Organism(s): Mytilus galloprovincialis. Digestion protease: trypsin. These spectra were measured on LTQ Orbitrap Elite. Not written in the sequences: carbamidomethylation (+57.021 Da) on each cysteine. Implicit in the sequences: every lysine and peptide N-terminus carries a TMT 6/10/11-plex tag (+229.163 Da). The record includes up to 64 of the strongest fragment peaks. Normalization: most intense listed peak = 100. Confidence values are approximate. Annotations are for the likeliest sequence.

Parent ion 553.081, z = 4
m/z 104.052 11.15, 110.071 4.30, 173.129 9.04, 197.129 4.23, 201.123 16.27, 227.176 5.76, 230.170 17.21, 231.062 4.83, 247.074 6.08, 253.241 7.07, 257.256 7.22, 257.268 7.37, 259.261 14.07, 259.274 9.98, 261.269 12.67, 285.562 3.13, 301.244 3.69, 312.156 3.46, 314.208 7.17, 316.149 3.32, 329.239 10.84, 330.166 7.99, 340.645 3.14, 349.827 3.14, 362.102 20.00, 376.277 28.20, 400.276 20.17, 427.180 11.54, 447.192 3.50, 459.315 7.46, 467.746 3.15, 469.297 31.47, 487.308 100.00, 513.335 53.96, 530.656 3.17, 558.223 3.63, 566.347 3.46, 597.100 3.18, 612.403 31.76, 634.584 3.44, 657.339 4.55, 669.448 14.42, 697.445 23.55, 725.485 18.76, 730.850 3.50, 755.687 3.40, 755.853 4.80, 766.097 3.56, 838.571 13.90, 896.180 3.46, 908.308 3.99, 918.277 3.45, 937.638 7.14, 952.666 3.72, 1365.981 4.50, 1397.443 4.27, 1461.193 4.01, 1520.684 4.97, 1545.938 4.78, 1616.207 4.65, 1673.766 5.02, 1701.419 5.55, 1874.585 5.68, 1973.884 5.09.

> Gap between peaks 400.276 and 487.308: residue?
The match is serine (S): gap 87.032, residue mass 87.032.

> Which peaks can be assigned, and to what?
376.28 (y1 +K); 513.34 (y2 +H); 612.40 (y3 +V); 725.49 (y4 +L); 838.57 (y5 +L); 937.64 (y6 +V); 329.24 (b1 +V); 400.28 (b2 +A); 487.31 (b3 +S); 697.45 (b5 +PI); 469.30 (b3-H2O); 566.35 (b4-H2O); 301.24 (a1); 459.32 (a3); 669.45 (a5); 173.13 (int(TV-CO)); 201.12 (int(TV)); 227.18 (int(LL)); 231.06 (int(DD)); 247.07 (int(MD)); 312.16 (int(DIT-H2O)); 314.21 (int(ITV)); 330.17 (int(DIT)); 362.10 (int(MDD)); 104.05 (immonium M); 110.07 (immonium H); 230.17 (intact tag)

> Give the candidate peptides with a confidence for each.
VASPIMDDITVLLVHK
How sure: confident, 99%
Other contenders: -

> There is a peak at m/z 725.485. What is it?
m/z 725.485 = y4; the last 4 residues (LVHK), charge 1+.

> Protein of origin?
Vitellinogen open beta-sheet domain-containing protein (MGAL_10B011716, A0A8B6HL13), residues 1488 to 1503.

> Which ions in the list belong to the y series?
y1, y2, y3, y4, y5 and y6.

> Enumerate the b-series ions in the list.
b1, b2, b3 and b5.